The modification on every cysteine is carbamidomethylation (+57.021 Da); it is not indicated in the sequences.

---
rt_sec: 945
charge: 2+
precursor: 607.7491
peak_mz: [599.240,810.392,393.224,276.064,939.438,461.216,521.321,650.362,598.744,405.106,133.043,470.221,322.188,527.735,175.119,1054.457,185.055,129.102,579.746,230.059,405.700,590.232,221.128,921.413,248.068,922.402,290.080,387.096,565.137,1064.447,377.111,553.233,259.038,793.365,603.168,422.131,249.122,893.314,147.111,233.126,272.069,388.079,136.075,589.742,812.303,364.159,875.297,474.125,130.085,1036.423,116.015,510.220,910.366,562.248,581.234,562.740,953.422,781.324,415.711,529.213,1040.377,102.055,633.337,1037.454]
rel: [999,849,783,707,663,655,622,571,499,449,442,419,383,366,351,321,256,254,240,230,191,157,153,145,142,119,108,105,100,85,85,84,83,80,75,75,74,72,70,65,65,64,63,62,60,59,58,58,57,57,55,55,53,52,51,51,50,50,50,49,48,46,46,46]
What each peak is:
- 599.240: precursor-NH3++
- 810.392: y6
- 393.224: y3
- 276.064: b2
- 939.438: y7
- 461.216: y7-H2O++
- 521.321: y4
- 650.362: y5
- 598.744: precursor-H2O++
- 405.106: b3
- 133.043: a1
- 470.221: y7++
- 322.188: y2
- 527.735: y8++
- 175.119: y1
- 1054.457: y8
- 405.700: y6++
- 248.068: a2
- 922.402: y7-NH3
- 290.080: int(EC)
- 387.096: b3-H2O
- 565.137: b4
- 377.111: a3
- 793.365: y6-NH3
- 893.314: b7
- 272.069: int(EC-H2O)
- 875.297: b7-H2O
- 1040.377: b8
- 102.055: imm E
- 633.337: y5-NH3
Likeliest peptide: CDECEKAFR (0.99)
Modifications: only the fixed ones
Elemental formula: C48H75N15O18S2
Mass error: -1.6 ppm
Bonds covered: 8 of 8

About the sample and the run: Sample conditions: run type: standard. How were the ions fragmented? By HCD. The peptides are synthetic standards.